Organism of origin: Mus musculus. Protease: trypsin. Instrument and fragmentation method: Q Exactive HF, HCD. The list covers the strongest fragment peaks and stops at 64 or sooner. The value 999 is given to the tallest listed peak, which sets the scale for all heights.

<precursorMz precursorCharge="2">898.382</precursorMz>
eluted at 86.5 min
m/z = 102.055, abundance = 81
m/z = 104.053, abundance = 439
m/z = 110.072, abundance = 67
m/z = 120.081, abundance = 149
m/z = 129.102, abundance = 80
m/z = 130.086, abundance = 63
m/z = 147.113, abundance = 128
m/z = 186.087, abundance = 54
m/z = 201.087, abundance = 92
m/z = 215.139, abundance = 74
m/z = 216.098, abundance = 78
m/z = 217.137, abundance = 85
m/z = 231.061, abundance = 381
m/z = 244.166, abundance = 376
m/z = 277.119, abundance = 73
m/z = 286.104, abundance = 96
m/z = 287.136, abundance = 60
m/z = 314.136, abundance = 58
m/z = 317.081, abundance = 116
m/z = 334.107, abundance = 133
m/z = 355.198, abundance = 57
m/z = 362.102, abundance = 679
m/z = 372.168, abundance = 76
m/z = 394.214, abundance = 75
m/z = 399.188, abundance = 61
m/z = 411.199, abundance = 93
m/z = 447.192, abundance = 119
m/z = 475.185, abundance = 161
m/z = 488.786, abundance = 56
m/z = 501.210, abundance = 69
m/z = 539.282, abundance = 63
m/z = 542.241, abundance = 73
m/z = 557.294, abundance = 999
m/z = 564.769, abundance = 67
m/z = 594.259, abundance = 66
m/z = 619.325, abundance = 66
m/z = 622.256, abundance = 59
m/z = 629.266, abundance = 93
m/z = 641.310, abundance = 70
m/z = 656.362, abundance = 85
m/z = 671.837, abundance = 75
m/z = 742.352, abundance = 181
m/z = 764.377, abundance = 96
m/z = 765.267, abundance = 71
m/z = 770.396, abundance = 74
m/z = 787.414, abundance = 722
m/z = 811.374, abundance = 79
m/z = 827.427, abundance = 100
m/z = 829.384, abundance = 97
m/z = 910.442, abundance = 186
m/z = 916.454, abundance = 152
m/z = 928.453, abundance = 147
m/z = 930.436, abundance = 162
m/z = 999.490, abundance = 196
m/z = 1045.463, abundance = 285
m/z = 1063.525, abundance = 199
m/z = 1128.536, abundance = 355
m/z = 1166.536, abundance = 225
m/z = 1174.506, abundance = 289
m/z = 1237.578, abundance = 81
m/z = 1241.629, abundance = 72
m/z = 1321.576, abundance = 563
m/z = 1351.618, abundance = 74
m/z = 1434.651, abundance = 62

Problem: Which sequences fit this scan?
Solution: DDMIFEDCGNVPSEPK
Match probability: 99%

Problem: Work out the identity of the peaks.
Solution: 102.055 immonium E, 104.053 immonium M, 120.081 immonium F, 129.102 y1-18, 130.086 y1-17, 147.113 y1, 231.061 b2, 244.166 y2, 277.119 int FE, 314.136 int PSE, 334.107 a3, 355.198 y3-18, 362.102 b3, 447.192 a4, 475.185 b4, 539.282 y5-18, 557.294 y5, 594.259 a5, 622.256 b5, 656.362 y6, 827.427 y8, 930.436 y9, 1045.463 y10, 1174.506 y11, 1321.576 y12, 1434.651 y13
Probably mixed in: AYHEQLSVAEITNACFEPANQMVK/3 at m/z 898.43, with 372.168 b3, 501.210 b4, 619.325 y5, 629.266 b5, 742.352 b6, 787.414 y7, 829.384 b7, 916.454 y8, 928.453 b8, 999.490 b9, 1063.525 y9, 1128.536 b10, 1166.536 y10, 1237.578 y11, 1351.618 y12